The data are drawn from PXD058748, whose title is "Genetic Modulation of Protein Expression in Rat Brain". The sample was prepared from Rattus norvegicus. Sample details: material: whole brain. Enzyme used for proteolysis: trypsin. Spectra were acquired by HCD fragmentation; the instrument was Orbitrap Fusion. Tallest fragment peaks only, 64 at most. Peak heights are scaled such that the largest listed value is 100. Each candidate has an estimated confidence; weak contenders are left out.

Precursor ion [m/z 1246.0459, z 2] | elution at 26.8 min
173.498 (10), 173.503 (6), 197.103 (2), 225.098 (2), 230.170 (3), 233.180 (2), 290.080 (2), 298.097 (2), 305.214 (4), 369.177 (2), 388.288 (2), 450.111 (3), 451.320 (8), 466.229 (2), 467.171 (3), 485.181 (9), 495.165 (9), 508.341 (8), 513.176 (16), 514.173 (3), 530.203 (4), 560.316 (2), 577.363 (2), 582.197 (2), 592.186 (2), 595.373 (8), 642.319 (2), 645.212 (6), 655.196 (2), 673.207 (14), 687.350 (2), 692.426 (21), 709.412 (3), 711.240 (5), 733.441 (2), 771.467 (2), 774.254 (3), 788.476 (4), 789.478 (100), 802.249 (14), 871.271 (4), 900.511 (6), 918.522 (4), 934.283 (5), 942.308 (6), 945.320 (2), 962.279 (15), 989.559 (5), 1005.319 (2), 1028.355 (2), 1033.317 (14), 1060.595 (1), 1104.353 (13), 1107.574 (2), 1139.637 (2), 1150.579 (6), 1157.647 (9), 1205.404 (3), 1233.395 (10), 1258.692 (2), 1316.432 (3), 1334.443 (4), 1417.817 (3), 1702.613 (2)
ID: [Acetyl]-MDSHC[Carbamidomethyl]EC[Carbamidomethyl]AAETPAAEPPSGK[TMTpro] (prob. 0.99)
Formula: C95[13C]7H160N26[15N]2O38S3; Calculated mass: 2490.0786 Da; Share of listed intensity explained: 81%; Backbone bonds with an ion: 16 of 19; Measured neutral mass: 2490.077 Da; Order not shown by the fragments: M1-H4
Identified fragments:
ion	m/z
SH-CO internal	197.103
SH internal	225.098
C[Carbamidomethyl]E internal	290.080
HC[Carbamidomethyl] internal	298.097
whole tag	305.214
PAAE internal	369.177
C[Carbamidomethyl]EC[Carbamidomethyl] internal	450.111
y1	451.320
PAAEP internal	466.229
a4	485.181
b4-H2O	495.165
y2	508.341
b4	513.176
SHC[Carbamidomethyl]E internal	514.173
y3-H2O	577.363
y3	595.373
a5	645.212
b5-H2O	655.196
b5	673.207
y4	692.426
y5-H2O	771.467
a6	774.254
y5	789.478
b6	802.249
y6-H2O	900.511
y6	918.522
a7	934.283
b7	962.279
y7	989.559
a8	1005.319
b8	1033.317
y8	1060.595
b9	1104.353
y9-H2O	1139.637
y9	1157.647
a10	1205.404
b10	1233.395
y10	1258.692
b11-H2O	1316.432
b11	1334.443
b15	1702.613